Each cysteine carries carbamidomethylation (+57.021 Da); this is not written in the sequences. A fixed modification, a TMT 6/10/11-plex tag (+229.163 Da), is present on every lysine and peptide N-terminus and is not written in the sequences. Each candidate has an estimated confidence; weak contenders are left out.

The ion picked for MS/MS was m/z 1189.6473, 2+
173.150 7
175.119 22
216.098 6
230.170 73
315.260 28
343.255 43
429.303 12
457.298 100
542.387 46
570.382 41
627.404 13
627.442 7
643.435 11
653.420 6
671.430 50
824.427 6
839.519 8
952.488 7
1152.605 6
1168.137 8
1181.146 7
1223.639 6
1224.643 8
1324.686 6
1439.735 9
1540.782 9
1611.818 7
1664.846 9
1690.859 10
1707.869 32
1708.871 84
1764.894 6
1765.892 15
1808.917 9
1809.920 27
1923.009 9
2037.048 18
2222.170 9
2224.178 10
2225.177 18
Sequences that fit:
- LNITPATNTATVQSFSQSLR (0.99)
PTMs: only the fixed ones; Monoisotopic mass: 2377.2804 Da; Matched intensity: 66%; Protein match: Lamin Dm0 (Lam, P08928); Taxon: Drosophila melanogaster; Neutral mass: 2377.280 Da; Order not shown by the fragments: P5-A6, T7-N8, T11-V12, S14-L19
Identified fragments: 175.119 y1, 824.427 y7, 952.488 y8, 1152.605 y10, 1223.639 y11, 1324.686 y12, 1707.869 y16, 1808.917 y17, 343.255 b1, 457.298 b2, 570.382 b3, 671.430 b4, 839.519 b6, 653.420 b4-H2O, 315.260 a1, 429.303 a2, 542.387 a3, 643.435 a4, 1181.146 precursor-NH3²⁺, 216.098 internal-TN, 230.170 cleaved tag, 1224.643 y11 iso1

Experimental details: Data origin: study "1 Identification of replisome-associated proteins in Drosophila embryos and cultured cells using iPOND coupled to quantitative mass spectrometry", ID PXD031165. Sample origin: Drosophila melanogaster. Experimental condition: extract: iPOND streptavidin pull-down of EdU-labelled nascent chromatin; multiplexed conditions: EdU pulse and thymidine chase replicates. The digesting enzyme was trypsin. Fragmentation = HCD.